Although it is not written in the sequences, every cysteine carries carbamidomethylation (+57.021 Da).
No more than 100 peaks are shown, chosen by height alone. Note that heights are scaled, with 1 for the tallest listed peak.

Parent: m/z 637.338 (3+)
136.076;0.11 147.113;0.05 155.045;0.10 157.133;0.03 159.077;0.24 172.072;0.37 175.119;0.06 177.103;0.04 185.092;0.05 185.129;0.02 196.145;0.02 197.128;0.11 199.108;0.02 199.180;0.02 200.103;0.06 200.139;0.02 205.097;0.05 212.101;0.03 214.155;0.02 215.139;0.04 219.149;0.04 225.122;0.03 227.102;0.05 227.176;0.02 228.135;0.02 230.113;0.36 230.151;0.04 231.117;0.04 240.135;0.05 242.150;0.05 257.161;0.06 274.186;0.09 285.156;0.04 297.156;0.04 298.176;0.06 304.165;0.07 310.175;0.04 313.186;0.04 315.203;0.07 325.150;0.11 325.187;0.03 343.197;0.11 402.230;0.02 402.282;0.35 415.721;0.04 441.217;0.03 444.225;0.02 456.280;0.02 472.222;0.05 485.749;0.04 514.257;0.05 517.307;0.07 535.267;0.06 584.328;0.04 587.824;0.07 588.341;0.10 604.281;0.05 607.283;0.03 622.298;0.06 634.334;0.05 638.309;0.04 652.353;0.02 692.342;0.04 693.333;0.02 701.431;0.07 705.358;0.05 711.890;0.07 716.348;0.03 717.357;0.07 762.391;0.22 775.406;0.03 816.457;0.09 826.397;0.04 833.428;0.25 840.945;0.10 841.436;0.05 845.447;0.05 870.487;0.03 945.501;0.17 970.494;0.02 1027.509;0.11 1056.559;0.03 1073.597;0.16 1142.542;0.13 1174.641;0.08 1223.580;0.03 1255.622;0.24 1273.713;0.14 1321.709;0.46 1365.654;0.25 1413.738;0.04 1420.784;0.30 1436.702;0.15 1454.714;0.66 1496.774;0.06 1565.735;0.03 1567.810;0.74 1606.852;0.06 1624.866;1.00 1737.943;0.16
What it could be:
1) TGALLAQLDGHAGAVTCVR (prob. 99%)
Molecular formula: C80H136N26O26S | Bonds covered: 15 of 18 | Stretches of unproven order: T1-G2, G13-A14, T16-C17
Peak labels: int. AL-CO at 157.13; b2 at 159.08; y1 at 175.12; int. AL at 185.13; int. LL-CO at 199.18; int. AQ at 200.10; b3-H2O at 212.10; int. QL-CO at 214.16; int. LL at 227.18; int. GAV at 228.14; b3 at 230.11; b3 13C at 231.12; int. QL at 242.15; y2-NH3 at 257.16; y2 at 274.19; int. LAQ at 313.19; a4 at 315.20; b4-H2O at 325.19; b4 at 343.20; b5 at 456.28; y9++ at 485.75; y10++ at 514.26; y4 at 535.27; y5 at 634.33; y13++ at 692.34; y7 at 762.39; y15-H2O++ at 775.41; y8 at 833.43; y16++ at 840.95; y9 at 970.49; y10 at 1027.51; y11 at 1142.54; y12 at 1255.62; y13-H2O at 1365.65; y14-H2O at 1436.70; y14 at 1454.71; y15 at 1567.81

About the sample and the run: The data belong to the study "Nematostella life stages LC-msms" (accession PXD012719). The specimen is from Nematostella vectensis. Protease used: trypsin. Which instrument? Q Exactive. The peak lists were processed by MaxQuant, which moves fragments of known charge to their 1+ m/z.